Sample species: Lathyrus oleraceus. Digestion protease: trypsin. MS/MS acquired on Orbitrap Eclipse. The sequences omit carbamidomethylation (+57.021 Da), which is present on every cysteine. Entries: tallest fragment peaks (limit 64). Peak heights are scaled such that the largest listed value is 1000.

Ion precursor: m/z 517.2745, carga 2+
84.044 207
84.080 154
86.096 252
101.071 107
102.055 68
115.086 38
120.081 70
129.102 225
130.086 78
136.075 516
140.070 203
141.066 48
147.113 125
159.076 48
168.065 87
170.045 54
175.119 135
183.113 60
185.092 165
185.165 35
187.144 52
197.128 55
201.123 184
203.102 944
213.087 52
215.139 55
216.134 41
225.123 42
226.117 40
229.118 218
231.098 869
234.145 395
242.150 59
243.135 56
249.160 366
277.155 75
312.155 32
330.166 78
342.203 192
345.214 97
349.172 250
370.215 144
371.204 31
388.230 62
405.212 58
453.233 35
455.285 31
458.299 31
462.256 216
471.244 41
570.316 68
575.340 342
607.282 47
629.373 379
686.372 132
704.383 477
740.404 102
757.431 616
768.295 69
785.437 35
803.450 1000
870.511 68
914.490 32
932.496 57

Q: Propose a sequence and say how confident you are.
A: TEVELLDSK
Match probability: 0.99

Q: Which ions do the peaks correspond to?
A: {"84.044": "immonium E-18", "84.080": "immonium K-17", "86.096": "immonium L/I", "102.055": "immonium E", "129.102": "y1-18", "130.086": "y1-17", "147.113": "y1", "201.123": "internal EV-28", "203.102": "a2", "213.087": "b2-18", "215.139": "internal EL-28", "216.134": "y2-18", "225.123": "internal EL-18", "229.118": "internal EV", "231.098": "b2", "234.145": "y2", "243.135": "internal EL", "312.155": "b3-18", "330.166": "b3", "342.203": "internal VEL", "349.172": "y3", "455.285": "internal VELL", "462.256": "y4", "471.244": "internal EVEL", "575.340": "y5", "686.372": "y6-18", "704.383": "y6", "785.437": "y7-18", "803.450": "y7", "914.490": "y8-18", "932.496": "y8"}
Likely interfering peptide: YLQLQNVR/2 at m/z 517.29, with y1 175.119, b2 277.155, y3 388.230, b3 405.212, y5 629.373, y6 757.431, y7 870.511